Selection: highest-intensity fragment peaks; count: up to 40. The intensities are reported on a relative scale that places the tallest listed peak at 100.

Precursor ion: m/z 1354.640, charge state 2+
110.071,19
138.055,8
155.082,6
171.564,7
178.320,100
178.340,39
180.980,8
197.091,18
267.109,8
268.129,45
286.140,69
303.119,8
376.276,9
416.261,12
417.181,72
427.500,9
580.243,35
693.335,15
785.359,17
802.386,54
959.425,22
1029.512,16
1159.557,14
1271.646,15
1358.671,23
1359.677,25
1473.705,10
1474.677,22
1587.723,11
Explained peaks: 416.26 y3, 802.39 y6, 1029.51 y8, 1271.65 y10, 1358.67 y11, 1473.71 y12, 286.14 b3, 417.18 b4, 580.24 b5, 693.34 b6, 959.43 b8, 785.36 y6-NH3, 197.09 b2-H2O, 268.13 b3-H2O, 267.11 internal EH, 110.07 imm H, 1359.68 y11 isotope
ID: (ac)-ATAMYLEHYLDSIENLPC(cam)ELQR
Confidence: 99%
Modified residues: acetylation on the N-terminus and carbamidomethylation on C18 | Calculated mass: 2707.2622 Da | Backbone bonds with an ion: 11 of 21 | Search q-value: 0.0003 | Protein match: Inhibitor of growth protein 5 (ING5, Q8WYH8) | Location: 2-23 | Taxon: Homo sapiens | Observed mass: 2707.265 Da

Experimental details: The sample was obtained from Homo sapiens. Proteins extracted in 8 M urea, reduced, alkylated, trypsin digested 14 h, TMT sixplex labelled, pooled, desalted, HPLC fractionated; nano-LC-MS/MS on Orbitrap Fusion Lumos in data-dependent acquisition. The protease used was trypsin. Fragmentation by HCD; spectra measured on Orbitrap Fusion Lumos.